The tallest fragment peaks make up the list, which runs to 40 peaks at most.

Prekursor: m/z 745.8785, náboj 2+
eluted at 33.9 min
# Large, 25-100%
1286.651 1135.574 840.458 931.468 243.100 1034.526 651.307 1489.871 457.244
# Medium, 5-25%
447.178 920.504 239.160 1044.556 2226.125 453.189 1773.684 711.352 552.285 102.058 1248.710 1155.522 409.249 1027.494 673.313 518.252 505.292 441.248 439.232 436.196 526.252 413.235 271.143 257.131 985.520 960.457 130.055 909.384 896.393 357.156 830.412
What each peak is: 651.307 -> y6, 920.504 -> y8, 1034.526 -> y9, 1135.574 -> y10, 243.100 -> b2, 840.458 -> b7, 1286.651 -> b11
First choice: [Acetyl]-AEITNIRPSFDVS
Confidence: 90%
Mods: acetylation on the N-terminus
Elemental formula: C65H103N17O23
Bond coverage: 6 of 12
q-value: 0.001
From protein: Synaptotagmin-11 (SYT11, Q9BT88)
Protein positions: 2-14
Taxon: Homo sapiens
Measured neutral mass: 1489.742 Da
Residues whose order the peaks leave open: A1-E2, I6-R7, P8-D11, V12-S13

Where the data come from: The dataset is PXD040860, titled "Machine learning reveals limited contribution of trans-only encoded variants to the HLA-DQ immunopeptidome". This one is from Homo sapiens. Recorded for this sample: run type: fraction series; strain: IHW09031; material: HLA-homozygous B lymphoblastoid cells; medium: RPMI with 15% fetal bovine serum and sodium pyruvate; extract: HLA-DQ-bound peptides (SPVL3 antibody affinity eluate); fraction: RP-HPLC fraction 23. Protease treatment was omitted before the peptides were measured. The peptides were measured on TripleTOF 5600.